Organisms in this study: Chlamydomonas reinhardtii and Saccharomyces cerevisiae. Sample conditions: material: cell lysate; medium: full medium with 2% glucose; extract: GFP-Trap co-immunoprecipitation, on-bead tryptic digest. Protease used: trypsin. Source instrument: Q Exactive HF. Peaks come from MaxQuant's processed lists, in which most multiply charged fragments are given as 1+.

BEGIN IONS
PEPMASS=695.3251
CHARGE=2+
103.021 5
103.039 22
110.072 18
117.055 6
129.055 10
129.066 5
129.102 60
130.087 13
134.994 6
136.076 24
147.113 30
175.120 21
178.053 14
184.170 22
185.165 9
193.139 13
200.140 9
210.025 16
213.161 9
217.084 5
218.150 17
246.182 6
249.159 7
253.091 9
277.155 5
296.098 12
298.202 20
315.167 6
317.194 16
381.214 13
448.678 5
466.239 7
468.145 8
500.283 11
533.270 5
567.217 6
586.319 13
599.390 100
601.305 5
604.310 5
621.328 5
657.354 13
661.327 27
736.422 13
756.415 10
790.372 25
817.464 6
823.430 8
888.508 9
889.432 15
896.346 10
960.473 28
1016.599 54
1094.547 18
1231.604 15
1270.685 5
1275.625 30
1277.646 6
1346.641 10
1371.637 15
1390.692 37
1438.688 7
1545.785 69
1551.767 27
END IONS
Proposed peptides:
1. (+43.01)-DHGDVSNQLYAK, probability 0.80
2. something unlisted, probability 0.20
Precursor neutral mass: 1388.636 Da
Labelled peaks:
110.07  immonium H
129.10  y1-H2O
130.09  y1-NH3
136.08  immonium Y
147.11  y1
200.14  y2-H2O
218.15  y2
296.10  b2
381.21  y3
448.68  b8++
468.15  b4
567.22  b5
823.43  y7
896.35  b8
1094.55  y10
1231.60  y11